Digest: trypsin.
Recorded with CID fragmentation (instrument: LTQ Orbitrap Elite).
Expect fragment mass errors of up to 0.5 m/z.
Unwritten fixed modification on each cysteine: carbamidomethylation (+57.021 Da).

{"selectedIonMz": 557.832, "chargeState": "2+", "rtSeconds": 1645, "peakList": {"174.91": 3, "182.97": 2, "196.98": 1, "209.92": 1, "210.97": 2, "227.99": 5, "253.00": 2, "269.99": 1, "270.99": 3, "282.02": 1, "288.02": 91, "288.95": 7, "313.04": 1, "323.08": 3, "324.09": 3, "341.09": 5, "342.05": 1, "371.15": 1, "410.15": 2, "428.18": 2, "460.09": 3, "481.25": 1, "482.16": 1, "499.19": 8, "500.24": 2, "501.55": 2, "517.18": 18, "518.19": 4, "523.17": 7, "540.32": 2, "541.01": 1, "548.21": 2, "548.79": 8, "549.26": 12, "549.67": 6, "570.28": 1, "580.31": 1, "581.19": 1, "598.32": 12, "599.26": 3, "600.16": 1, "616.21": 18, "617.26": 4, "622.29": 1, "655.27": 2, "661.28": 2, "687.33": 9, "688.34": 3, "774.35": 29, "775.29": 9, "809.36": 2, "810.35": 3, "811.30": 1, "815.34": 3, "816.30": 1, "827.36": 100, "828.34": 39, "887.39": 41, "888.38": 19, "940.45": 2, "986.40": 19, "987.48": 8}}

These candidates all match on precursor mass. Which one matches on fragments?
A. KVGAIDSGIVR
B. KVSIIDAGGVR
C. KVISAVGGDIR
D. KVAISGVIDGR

Chosen: C (KVISAVGGDIR). Matched b and y ion counts: 6 for A, 10 for B, 17 for C and 10 for D.

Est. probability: 99%
Assignments: y1 at 174.91, b2 at 227.99, y2-NH3 at 270.99, y2 at 288.02, b3-H2O at 323.08, b3 at 341.09, b4 at 428.18, y4 at 460.09, y5 at 517.18, y5 13C at 518.19, parent-H2O++ at 548.79, b6 at 598.32, y6 at 616.21, y6 13C at 617.26, b7 at 655.27, y7 at 687.33, y7 13C at 688.34, y8 at 774.35, y8 13C at 775.29, b9-NH3 at 810.35, b9-NH3 13C at 811.30, b9 at 827.36, b9 13C at 828.34, y9 at 887.39, y9 13C at 888.38, b10 at 940.45, y10 at 986.40, y10 13C at 987.48